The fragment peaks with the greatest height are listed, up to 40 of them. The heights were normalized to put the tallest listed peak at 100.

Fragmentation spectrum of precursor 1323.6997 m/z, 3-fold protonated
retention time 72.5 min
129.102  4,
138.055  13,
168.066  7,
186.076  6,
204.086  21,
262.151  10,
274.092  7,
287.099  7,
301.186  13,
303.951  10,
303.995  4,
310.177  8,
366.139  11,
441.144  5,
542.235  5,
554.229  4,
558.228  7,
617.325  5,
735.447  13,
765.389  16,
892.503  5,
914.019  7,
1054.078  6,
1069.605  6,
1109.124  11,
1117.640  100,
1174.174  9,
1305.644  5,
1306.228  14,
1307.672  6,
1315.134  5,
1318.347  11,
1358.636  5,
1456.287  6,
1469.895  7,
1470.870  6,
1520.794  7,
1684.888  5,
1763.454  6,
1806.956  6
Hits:
  DGNASGTTLLEALDC(+47.98)ILPPTRPTDKPLRLPLQDVYK: toss-up, 40%
  another sequence or form: toss-up, 60%
Peak labels: {"129.102": "y1-H2O", "287.099": "b3", "310.177": "y2", "735.447": "y12^2+", "1109.124": "y19-NH3^2+", "1117.640": "y19^2+", "1174.174": "y20^2+", "1305.644": "b25-H2O^2+", "1306.228": "y22^2+", "1358.636": "b14", "1469.895": "y12"}

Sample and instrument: Sample source (organism): Homo sapiens. Experimental condition: run type: blank. Cleaved with trypsin. How were the spectra acquired? On Q Exactive HF, using HCD.